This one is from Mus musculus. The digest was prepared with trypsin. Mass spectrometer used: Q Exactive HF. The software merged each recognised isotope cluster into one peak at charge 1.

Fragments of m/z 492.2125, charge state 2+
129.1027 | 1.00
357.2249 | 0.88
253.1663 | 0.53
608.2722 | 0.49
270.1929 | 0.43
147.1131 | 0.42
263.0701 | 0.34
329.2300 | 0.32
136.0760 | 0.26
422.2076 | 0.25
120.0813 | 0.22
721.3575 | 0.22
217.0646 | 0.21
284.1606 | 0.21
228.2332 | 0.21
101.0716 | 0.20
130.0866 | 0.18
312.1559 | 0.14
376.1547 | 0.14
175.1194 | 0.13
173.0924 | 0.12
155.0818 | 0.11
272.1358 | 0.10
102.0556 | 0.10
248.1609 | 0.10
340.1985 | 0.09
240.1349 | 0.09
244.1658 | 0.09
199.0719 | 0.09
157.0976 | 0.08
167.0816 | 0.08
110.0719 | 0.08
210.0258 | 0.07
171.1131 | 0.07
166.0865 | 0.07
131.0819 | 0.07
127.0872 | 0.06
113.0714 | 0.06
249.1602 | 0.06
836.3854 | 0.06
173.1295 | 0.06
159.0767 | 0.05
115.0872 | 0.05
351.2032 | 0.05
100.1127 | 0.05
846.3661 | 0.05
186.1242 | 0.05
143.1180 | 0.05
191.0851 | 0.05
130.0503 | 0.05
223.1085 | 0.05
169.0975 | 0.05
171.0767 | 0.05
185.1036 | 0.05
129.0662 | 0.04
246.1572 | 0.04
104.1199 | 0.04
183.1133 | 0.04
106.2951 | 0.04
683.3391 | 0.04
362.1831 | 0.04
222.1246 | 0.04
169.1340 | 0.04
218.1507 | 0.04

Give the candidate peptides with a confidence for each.
M[Oxidation]DLGEC[Propionamide]TK
P(correct): 90%
Runners-up: none

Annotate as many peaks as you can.
- y1 +K, 147.1131
- y2 +T, 248.1609
- y3 +C[Propionamide], 422.2076
- y5 +GE, 608.2722
- y6 +L, 721.3575
- y7 +D, 836.3854
- b2 +M[Oxidation]D, 263.0701
- b3 +L, 376.1547
- y1-H2O, 129.1027
- y1-NH3, 130.0866
- b2-CH4SO, 199.0719
- b3-CH4SO, 312.1559
- immonium E, 102.0556

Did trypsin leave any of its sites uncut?
Zero missed sites.

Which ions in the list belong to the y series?
y1, y2, y3, y5, y6 and y7.